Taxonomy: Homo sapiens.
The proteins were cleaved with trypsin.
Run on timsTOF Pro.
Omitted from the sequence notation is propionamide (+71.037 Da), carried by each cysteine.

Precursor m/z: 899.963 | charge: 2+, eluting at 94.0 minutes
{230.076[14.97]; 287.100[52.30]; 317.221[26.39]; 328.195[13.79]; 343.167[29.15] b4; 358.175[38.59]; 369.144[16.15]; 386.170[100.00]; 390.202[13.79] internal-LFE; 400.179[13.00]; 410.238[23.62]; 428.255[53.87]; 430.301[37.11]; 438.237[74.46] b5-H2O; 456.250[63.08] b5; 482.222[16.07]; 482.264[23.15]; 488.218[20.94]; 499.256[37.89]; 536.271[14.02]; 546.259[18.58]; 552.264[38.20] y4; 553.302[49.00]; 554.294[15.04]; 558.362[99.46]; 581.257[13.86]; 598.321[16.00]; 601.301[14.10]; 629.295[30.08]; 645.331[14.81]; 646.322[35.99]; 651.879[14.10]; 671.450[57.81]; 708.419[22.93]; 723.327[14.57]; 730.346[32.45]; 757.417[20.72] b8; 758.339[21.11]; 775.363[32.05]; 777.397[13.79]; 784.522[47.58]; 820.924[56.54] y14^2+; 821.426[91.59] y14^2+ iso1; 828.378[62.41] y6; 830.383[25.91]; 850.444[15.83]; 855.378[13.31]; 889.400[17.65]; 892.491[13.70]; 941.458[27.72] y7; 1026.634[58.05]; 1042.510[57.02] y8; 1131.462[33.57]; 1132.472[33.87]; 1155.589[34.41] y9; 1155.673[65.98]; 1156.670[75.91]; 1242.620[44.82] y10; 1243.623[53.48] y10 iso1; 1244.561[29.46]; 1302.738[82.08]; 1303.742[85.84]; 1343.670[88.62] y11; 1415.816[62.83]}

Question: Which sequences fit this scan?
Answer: TGPSITSLTLFEEFEK
Certainty: 0.99

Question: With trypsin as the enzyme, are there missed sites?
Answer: No missed sites.

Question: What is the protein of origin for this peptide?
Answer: PiggyBac transposable element-derived protein 5 (PGBD5, Q8N414), residues 342 to 357.